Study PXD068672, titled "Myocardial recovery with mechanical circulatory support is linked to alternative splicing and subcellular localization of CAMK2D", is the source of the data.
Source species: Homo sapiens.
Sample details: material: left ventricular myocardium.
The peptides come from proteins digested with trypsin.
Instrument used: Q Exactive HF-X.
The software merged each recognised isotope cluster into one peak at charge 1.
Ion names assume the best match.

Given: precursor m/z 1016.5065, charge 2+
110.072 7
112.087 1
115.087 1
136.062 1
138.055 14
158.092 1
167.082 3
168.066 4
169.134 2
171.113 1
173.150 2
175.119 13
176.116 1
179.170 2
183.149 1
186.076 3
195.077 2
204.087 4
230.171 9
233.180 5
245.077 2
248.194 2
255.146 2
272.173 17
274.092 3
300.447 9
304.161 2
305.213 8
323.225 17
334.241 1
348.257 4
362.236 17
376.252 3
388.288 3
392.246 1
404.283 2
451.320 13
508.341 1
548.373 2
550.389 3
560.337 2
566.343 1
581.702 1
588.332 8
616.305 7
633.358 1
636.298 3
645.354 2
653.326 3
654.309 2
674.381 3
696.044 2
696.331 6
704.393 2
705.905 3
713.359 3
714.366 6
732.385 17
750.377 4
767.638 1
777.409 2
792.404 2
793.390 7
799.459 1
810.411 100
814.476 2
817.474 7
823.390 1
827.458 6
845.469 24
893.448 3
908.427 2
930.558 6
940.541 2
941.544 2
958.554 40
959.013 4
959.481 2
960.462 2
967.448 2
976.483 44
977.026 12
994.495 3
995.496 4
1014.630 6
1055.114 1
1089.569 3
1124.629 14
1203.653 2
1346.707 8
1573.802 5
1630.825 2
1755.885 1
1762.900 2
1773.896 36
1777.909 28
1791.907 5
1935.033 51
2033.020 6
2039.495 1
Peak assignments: y7 at 810.411, y9-H3PO4 at 976.483, b7 at 958.554, b6 at 845.469, b1 at 362.236, b5 at 732.385, b9-H3PO4 at 1124.629, y1 at 175.119, b3 at 588.332, tag ion at 305.213, y13-H3PO4 at 1346.707, y7-NH3 at 793.390, a6 at 817.474, y5 at 616.305, b6-H2O at 827.458, y6-NH3 at 696.331, a7 at 930.558, y10-H3PO4 at 1089.569, int. PPPSQE at 636.298, y6 at 713.359, y7-H2O at 792.404, b4 at 645.354, a5 at 704.393, y2 at 304.161, a3 at 560.337, b7-H2O at 940.541, a1 at 334.241, y1-NH3 at 158.092, R-NH3 immonium at 112.087
Candidates, best first:
- (tmtpro)-GPEGSLLPS(ph)PPPSQER | 99%
Molecular formula: C79[13C]7H140N21[15N]2O31P
Bonds covered: 11 of 15
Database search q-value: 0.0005
From protein: Transforming acidic coiled-coil-containing protein 2 (TACC2, O95359)
Taxon: Homo sapiens